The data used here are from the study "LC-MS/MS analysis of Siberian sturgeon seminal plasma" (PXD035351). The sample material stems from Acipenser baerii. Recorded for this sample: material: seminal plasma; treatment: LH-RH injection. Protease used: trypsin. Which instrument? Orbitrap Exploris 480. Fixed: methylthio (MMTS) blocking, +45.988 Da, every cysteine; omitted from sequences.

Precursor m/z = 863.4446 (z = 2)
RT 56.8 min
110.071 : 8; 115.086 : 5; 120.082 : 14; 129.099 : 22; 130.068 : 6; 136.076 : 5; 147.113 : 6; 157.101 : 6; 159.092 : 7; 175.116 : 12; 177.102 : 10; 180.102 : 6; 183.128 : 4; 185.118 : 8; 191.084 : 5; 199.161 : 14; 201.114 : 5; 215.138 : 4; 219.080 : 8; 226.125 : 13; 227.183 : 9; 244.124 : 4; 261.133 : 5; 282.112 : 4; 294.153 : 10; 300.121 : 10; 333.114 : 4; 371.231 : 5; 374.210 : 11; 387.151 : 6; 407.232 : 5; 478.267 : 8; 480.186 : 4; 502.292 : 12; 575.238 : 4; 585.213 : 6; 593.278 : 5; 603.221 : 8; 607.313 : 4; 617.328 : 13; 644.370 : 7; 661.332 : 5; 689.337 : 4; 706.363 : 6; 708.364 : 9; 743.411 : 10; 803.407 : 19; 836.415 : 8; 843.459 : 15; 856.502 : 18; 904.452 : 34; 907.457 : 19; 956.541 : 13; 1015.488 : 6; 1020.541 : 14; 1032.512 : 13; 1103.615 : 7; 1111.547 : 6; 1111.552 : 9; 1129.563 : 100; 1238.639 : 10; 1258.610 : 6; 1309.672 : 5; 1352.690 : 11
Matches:
1. ILM[+15.9949]ANFLAQTEALM[+15.9949]K | 99%
PTMs: oxidation on M3 and oxidation on M14
Elemental formula: C76H128N18O23S2
Monoisotopic mass: 1724.8841 Da
Intensity explained: 25%
Bond coverage: 10 of 14
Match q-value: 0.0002
Neutral mass: 1724.875 Da
Stretches of unproven order: I1-M3, A4-F6
Peak identities:
y8 907.457
y8-CH4SO 843.459
y9 1020.541
immonium F 120.082
y9-CH4SO 956.541
b3 374.210
y12 1352.690
y2 294.153
y6 708.364
y4 478.267
y7 836.415
y10-CH4SO 1103.615
b6 706.363
y1 147.113
y3 407.232
y5 607.313
b6-NH3 689.337